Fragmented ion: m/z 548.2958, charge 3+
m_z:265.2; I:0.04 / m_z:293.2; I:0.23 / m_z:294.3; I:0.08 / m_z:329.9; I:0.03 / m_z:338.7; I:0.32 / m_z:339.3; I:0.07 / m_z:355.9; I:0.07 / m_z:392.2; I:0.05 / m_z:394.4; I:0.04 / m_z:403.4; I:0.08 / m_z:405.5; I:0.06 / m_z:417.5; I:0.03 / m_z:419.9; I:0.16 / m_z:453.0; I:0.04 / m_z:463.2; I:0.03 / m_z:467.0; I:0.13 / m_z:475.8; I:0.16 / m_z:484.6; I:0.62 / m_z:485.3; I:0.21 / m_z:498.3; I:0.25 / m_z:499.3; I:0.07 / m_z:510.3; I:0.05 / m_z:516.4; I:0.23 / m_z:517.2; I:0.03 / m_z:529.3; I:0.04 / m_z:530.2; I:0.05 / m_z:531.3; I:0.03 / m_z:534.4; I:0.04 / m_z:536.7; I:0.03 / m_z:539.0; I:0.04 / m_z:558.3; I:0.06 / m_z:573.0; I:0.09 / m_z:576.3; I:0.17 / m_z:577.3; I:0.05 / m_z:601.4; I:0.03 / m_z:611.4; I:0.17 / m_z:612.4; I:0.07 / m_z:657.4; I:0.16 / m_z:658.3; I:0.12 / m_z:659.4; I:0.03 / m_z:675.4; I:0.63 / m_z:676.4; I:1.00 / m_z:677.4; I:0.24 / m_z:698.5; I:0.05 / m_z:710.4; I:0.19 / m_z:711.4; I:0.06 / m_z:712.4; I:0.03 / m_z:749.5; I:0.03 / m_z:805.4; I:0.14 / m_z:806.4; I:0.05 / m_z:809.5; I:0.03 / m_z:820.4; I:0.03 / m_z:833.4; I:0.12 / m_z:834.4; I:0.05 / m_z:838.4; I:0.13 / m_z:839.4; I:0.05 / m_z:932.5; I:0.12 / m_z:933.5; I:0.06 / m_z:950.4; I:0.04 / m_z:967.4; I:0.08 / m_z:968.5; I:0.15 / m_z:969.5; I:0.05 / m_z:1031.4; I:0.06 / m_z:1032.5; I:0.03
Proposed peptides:
* FSLDLVYEPTAIFK | 90%
Chemical formula: C80H119N15O22; Calculated mass: 1641.8654 Da; Matched intensity: 55%; Residues the ladder does not order: F1-D4, P9-K14
Matched peaks: 338.7 y(6)^2, 403.4 y(7)^2, 419.9 b(7)^2, 463.2 b(4), 484.6 y(8)^2 or b(8)^2, 534.4 y(9)^2, 558.3 b(5)-H2O, 576.3 b(5), 577.3 b(5) isotope, 657.4 b(6)-H2O, 675.4 b(6) or b(12)^2, 676.4 y(6), 677.4 y(6) isotope, 805.4 y(7), 806.4 y(7) isotope, 820.4 b(7)-H2O, 838.4 b(7), 839.4 b(7) isotope, 967.4 b(8), 968.5 y(8), 969.5 y(8) isotope

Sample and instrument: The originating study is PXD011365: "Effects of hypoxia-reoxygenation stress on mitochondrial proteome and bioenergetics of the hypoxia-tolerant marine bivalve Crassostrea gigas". Derived from Magallana gigas. Conditions of this sample: material: gill mitochondria; extract: phosphoprotein-enriched mitochondrial proteins. Peptides were generated by digestion with trypsin. Low-resolution MS/MS; allow 0.5 m/z on fragment masses.